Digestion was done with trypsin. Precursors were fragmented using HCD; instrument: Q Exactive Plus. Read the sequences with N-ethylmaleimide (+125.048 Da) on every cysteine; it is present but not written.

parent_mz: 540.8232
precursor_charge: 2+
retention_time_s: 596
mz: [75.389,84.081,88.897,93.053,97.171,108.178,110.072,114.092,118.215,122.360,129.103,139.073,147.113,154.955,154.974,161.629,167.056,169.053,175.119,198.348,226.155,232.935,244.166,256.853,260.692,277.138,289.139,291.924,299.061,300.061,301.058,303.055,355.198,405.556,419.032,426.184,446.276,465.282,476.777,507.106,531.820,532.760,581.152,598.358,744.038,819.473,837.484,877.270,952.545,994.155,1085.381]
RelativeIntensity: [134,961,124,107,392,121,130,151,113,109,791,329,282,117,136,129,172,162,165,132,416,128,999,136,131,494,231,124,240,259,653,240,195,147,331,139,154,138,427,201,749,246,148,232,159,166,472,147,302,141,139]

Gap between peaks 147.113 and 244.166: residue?
Taking the difference yields 97.053, in agreement with proline (P), residue mass 97.053.

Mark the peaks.
147.113 is y1; 244.166 is y2; 598.358 is y5; 952.545 is y8; 476.777 is y8^2; 226.155 is b2; 837.484 is b7; 129.103 is y1-H2O; 355.198 is y3-H2O; 465.282 is b4-H2O; 819.473 is b7-H2O; 531.820 is p-H2O^2; 84.081 is Imm-K-NH3

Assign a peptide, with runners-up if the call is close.
KPKEPKEPK [highly likely, 95%]